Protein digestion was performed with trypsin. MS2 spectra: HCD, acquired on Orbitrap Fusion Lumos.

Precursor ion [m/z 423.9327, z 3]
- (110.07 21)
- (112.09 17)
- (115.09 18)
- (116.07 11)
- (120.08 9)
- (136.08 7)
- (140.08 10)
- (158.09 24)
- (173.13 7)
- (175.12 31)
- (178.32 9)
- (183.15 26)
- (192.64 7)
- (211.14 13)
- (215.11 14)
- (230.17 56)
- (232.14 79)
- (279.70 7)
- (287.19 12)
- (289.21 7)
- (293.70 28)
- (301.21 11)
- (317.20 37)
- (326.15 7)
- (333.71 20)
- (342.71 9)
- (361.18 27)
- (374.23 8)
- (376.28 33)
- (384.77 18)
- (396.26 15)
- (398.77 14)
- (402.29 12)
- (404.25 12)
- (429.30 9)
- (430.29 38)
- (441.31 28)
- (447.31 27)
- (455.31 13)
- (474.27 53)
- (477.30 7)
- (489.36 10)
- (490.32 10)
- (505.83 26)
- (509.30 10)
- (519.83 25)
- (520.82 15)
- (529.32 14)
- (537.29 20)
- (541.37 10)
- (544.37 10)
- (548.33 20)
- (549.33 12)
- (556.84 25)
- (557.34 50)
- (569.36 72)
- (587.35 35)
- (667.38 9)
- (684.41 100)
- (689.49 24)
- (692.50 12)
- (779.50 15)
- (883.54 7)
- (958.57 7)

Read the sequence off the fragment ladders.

The precursor, m/z 423.9327 with charge state 3+, has neutral mass 1268.776 Da.

The y-ion series, read from the C-terminus, with a start of 19.018 (water plus a proton):
y1 175.12: +156.10 = R
y2 232.14: +57.02 = G
y3 361.18: +129.04 = E
y4 474.27: +113.09 = L/I
y5 587.35: +113.08 = L/I
y6 684.41: +97.06 = P
Whole peptide (MH+) minus the last y ion: 585.37 = a gap, not read here

b ions: N-terminus first, starting mass one proton (1.007):
b1 317.20: +316.19 = S with the terminal +229.16
b2 430.29: +113.09 = L/I

Across the two ladders, b 430.29 to the complement of y 684.41: 156.09 = R

The matched peptide reads [TMT6plex]-SIRPLLEGR and has a calculated mass of 1268.777 Da. The ladders do not distinguish L from I.

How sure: near certain, 99%
Peak labels: imm(R-NH3) = 112.09, y(1)-NH3 = 158.09, y(1) = 175.12, int PL-CO = 183.15, int PL = 211.14, y(2)-NH3 = 215.11, cleaved tag = 230.17, y(2) = 232.14, a(1) = 289.21, b(3)++ = 293.70, b(1) = 317.20, b(4)-NH3++ = 333.71, y(6)++ = 342.71, y(3) = 361.18, b(5)++ = 398.77, a(2) = 402.29, b(2) = 430.29, b(6)++ = 455.31, y(4) = 474.27, y(8)++ = 477.30, b(7)++ = 519.83, b(3)-NH3 = 569.36, y(5) = 587.35, y(6)-NH3 = 667.38, y(6) = 684.41, b(5)-NH3 = 779.50